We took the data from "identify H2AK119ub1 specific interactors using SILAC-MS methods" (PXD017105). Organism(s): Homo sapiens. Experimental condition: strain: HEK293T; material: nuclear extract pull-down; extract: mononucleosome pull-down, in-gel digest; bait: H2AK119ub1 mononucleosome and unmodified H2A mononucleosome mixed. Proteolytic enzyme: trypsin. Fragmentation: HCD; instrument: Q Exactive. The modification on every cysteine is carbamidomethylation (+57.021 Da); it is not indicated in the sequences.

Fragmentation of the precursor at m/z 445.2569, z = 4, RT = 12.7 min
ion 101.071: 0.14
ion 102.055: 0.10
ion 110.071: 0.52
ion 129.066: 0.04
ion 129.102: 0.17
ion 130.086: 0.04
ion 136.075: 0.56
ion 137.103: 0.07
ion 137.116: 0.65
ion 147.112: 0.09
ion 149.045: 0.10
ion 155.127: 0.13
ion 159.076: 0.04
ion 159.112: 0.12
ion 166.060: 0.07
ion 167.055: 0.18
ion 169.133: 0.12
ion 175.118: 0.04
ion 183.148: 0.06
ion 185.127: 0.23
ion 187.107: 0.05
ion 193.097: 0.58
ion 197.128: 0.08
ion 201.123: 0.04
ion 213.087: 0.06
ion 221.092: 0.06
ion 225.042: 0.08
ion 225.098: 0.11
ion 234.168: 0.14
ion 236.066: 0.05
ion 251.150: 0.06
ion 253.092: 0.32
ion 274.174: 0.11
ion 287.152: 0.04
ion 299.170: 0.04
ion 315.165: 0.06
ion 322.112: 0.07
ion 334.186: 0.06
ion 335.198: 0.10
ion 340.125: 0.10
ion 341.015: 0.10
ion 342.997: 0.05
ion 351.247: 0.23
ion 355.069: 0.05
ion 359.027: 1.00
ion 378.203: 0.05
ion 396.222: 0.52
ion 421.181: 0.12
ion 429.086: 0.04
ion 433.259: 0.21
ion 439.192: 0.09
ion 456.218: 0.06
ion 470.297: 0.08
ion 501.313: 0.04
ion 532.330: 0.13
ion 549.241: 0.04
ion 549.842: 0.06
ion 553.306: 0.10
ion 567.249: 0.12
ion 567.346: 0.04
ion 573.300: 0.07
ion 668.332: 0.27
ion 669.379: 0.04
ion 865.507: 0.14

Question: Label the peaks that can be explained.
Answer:
| m/z | ion |
|---|---|
| 185.127 | y1+ +R[Label:13C(6)15N(4)] |
| 299.170 | y2+ +N |
| 396.222 | y3+ +P |
| 532.330 | y4+ +K[Label:13C(6)15N(2)] |
| 335.198 | y5++ +H |
| 865.507 | y7+ +PV |
| 433.259 | y7++ |
| 501.313 | y8++ +K[Label:13C(6)15N(2)] |
| 549.842 | y9++ +P |
| 253.092 | b2+ +DH |
| 340.125 | b3+ +S |
| 439.192 | b4+ +V |
| 567.249 | b5+ +Q |
| 322.112 | b3-H2O+ |
| 421.181 | b4-H2O+ |
| 549.241 | b5-H2O+ |
| 225.098 | a2+ |
| 315.165 | int SVQ |
| 334.186 | int PVH |
| 470.297 | int K[Label:13C(6)15N(2)]PVH |
| 567.346 | int PK[Label:13C(6)15N(2)]PVH |
| 101.071 | Imm-Q |
| 110.071 | Imm-H |

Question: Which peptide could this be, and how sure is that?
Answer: DHSVQLPK[Label:13C(6)15N(2)]PVHK[Label:13C(6)15N(2)]PNR[Label:13C(6)15N(4)] (almost certain)

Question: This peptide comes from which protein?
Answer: Bromodomain adjacent to zinc finger domain protein 1A (BAZ1A, Q9NRL2), residues 877 to 891.